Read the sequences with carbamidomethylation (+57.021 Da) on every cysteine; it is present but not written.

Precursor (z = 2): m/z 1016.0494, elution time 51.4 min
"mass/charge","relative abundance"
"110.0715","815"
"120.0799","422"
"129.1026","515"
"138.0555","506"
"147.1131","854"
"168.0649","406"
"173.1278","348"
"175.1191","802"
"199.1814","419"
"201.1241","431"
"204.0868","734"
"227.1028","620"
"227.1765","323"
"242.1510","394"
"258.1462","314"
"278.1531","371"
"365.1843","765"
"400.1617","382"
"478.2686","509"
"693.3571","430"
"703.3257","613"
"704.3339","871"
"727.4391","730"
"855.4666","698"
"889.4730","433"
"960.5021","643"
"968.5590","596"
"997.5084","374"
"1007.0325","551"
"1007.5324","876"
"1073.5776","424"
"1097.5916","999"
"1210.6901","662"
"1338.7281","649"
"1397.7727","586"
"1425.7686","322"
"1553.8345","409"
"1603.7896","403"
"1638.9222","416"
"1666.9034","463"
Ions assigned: 147.1131 = y1; 278.1531 = y2; 365.1843 = y3; 478.2686 = y4; 693.3571 = y6; 855.4666 = b7; 968.5590 = b8; 1097.5916 = b9; 1210.6901 = b10; 1338.7281 = b11; 1425.7686 = b12; 1553.8345 = b13; 1666.9034 = b14; 129.1026 = y1-H2O; 1397.7727 = a12; 1638.9222 = a14; 1007.0325 = prec-H2O++; 1007.5324 = prec-NH3++; 173.1278 = internal LS-CO; 201.1241 = internal LS; 242.1510 = internal LQ
Top hit: RTLQNLEIELQSQLSMK [0.99]
Backbone bonds with an ion: 10 of 16
Taxon: Bos taurus
Order not fixed by the main ion series: R1-E7

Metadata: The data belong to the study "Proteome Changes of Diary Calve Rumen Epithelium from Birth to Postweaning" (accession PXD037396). The sample under study is from Bos taurus. The sample: strain: Holstein; material: rumen epithelium. The proteins had been digested by trypsin. Note that the data were acquired on Q Exactive HF with HCD fragmentation.